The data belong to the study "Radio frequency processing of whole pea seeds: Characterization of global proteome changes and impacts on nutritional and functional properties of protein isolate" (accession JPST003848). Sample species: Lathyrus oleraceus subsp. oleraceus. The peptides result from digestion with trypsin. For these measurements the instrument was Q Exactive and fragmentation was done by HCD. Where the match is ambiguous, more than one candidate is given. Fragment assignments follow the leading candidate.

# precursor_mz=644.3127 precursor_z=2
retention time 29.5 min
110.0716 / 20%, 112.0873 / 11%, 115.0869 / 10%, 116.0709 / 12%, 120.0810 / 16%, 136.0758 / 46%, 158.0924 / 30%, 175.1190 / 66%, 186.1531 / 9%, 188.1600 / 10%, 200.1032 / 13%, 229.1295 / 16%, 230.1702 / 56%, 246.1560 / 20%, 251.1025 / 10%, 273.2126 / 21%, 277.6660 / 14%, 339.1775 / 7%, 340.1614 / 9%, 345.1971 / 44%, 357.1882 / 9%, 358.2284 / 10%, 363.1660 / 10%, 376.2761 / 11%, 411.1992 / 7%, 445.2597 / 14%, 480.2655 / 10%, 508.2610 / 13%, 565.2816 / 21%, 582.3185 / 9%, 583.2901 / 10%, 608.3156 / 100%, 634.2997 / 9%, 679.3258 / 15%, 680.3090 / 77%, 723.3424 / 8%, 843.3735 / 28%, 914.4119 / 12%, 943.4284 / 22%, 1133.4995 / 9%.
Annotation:
- y1 +R, 175.1190
- y2 +A, 246.1560
- y5 +YAQ, 608.3156
- y6 +N[+0.9840], 723.3424
- y8 +YG, 943.4284
- b1 +[+229.1629]-D, 345.1971
- b2 +Y, 508.2610
- b3 +G, 565.2816
- b4 +N[+0.9840], 680.3090
- b5 +Y, 843.3735
- b6 +A, 914.4119
- y1-NH3, 158.0924
- y2-NH3, 229.1295
- y3-NH3, 357.1882
- a2, 480.2655
- int(AQ), 200.1032
- int(YAQ), 363.1660
- immonium R-NH3, 112.0873
- immonium Y, 136.0758
- tag ion, 230.1702
Plausible peptides:
#1 [+229.1629]-DYGN[+0.9840]YAQAR	firm
Elemental formula: C53[13C]4H83N14[15N]O19; Calculated mass: 1286.6094 Da; Precursor mass error: +1.1 ppm; Bonds covered: 8 of 8; Observed mass: 1286.611 Da; Residues whose order the peaks leave open: none